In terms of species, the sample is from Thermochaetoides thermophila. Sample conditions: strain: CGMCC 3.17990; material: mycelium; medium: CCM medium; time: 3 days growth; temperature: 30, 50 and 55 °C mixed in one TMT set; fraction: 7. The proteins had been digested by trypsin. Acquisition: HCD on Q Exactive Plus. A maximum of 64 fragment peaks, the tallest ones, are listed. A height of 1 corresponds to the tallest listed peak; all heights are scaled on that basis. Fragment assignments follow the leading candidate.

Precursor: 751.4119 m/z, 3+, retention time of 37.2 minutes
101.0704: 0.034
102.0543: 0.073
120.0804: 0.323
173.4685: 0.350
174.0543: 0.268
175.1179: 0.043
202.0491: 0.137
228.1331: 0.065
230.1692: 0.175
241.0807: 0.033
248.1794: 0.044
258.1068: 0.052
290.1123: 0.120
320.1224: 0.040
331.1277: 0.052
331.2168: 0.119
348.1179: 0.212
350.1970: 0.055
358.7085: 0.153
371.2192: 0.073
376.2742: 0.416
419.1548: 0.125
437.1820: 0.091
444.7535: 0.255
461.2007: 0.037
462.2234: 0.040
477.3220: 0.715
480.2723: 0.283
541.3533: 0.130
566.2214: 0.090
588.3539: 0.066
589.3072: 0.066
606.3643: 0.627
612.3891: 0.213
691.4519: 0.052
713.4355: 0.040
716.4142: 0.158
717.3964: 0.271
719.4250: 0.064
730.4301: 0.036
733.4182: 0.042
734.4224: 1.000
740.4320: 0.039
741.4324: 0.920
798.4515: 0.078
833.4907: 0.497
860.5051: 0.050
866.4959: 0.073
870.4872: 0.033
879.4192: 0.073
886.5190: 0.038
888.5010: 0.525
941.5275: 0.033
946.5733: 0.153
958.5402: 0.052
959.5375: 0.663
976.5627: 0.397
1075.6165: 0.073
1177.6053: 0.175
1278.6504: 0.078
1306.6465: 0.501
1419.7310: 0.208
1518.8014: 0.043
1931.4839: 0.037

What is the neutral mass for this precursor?
Subtract 1.00728 from the m/z and multiply the result by 3: 2251.214 Da.

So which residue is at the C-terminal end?
K, lysine.

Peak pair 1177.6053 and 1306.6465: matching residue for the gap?
The gap comes to 129.0412. The residue that fits is glutamate (E), residue mass 129.0426.

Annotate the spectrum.
734.42 = y4; 741.43 = b5; 477.32 = y2; 959.54 = b7; 606.36 = y3; 888.50 = b6; 1306.65 = b9; 833.49 = y5; 376.27 = y1; 120.08 = F immonium; 717.40 = y4-17; 612.39 = b4; 348.12 = internal W(diox)E; 1419.73 = b10; 230.17 = intact tag; 1177.61 = b8; 716.41 = y4-18; 946.57 = y6; 358.71 = y4-18^2+; 541.35 = b3; 419.15 = internal AW(diox)E; 290.11 = internal AW(diox); 331.22 = b1; 437.18 = internal FAW(diox); 566.22 = internal EFAW(diox); 1278.65 = a9; 102.05 = E immonium; 1075.62 = y7; 588.35 = y3-18; 228.13 = internal VQ; 258.11 = internal QE; 860.51 = a6; 1518.80 = b11; 713.44 = a5; 320.12 = internal W(diox)E-28; 461.20 = internal W(diox)EL; 101.07 = Q immonium; 870.49 = b6-18; 941.53 = b7-18

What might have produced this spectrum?
(tmt)-TPLAEFAW(diox)ELVQETK(tmt)
Estimated probability: 90%
Close rivals: none in contention

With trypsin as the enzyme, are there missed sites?
There are none.

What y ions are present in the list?
y1, y2, y3, y4, y5, y6 and y7.

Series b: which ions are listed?
b1, b3, b4, b5, b6, b7, b8, b9, b10 and b11.